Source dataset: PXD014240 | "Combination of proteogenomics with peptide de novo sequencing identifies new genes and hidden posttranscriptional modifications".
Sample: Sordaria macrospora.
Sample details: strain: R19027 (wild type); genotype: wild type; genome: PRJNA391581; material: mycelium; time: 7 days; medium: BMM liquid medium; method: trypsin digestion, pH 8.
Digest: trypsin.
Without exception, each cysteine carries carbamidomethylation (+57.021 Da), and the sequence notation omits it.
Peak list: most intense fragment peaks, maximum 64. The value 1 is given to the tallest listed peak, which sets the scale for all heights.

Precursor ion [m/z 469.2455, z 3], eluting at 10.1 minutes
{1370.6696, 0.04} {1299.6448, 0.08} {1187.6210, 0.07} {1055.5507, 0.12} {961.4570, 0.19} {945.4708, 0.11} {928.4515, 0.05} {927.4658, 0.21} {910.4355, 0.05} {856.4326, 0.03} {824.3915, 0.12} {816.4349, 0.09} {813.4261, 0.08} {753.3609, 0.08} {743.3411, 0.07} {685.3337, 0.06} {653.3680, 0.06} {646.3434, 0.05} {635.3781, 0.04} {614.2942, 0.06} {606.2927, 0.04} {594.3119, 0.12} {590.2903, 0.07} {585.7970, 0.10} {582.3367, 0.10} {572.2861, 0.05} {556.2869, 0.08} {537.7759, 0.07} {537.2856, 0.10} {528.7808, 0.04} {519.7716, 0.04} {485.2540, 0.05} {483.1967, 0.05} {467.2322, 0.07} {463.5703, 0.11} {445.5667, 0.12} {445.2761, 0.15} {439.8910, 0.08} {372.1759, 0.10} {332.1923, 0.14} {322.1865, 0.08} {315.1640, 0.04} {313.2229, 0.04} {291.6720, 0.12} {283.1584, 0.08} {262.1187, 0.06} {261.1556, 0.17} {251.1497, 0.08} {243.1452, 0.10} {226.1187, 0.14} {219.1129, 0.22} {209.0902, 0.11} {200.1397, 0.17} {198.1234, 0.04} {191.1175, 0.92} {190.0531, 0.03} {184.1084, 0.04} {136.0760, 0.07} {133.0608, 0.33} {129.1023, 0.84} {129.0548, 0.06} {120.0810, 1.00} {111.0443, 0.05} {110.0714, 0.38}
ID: AFNKEYAHLAKN, 99%
Modifications: none
Molecular formula: C64H96N18O18
Monoisotopic mass: 1404.7150 Da
Backbone bonds with an ion: 11 of 11
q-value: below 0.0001
Protein: Isovaleryl-CoA dehydrogenase (SMACR_05027, A0A8S9A244)
Position in protein: 462-473
Protein's organism: Sordaria macrospora
Measured neutral mass: 1404.715 Da
Order not fixed by the main ion series: none
Peak annotations: [(110.0714, "H immonium"), (120.0810, "F immonium"), (133.0608, "y1"), (136.0760, "Y immonium"), (191.1175, "a2"), (200.1397, "internal-AK"), (219.1129, "b2"), (243.1452, "y2-H2O"), (251.1497, "internal-HL"), (261.1556, "y2"), (262.1187, "internal-FN"), (283.1584, "y5-NH3^2"), (291.6720, "y5^2"), (313.2229, "internal-LAK"), (315.1640, "y3-NH3"), (322.1865, "internal-AHL"), (332.1923, "y3"), (445.2761, "y4"), (445.5667, "y11^3"), (463.5703, "precursor-NH3^3"), (485.2540, "internal-YAHL"), (528.7808, "y9-NH3^2"), (537.2856, "y9^2"), (537.7759, "b9^2"), (572.2861, "b5-H2O"), (582.3367, "y5"), (585.7970, "y10-NH3^2"), (590.2903, "b5"), (594.3119, "y10^2"), (653.3680, "y6"), (753.3609, "b6"), (816.4349, "y7"), (824.3915, "b7"), (927.4658, "y8-H2O"), (928.4515, "y8-NH3"), (945.4708, "y8"), (961.4570, "b8"), (1055.5507, "y9-H2O"), (1187.6210, "y10")]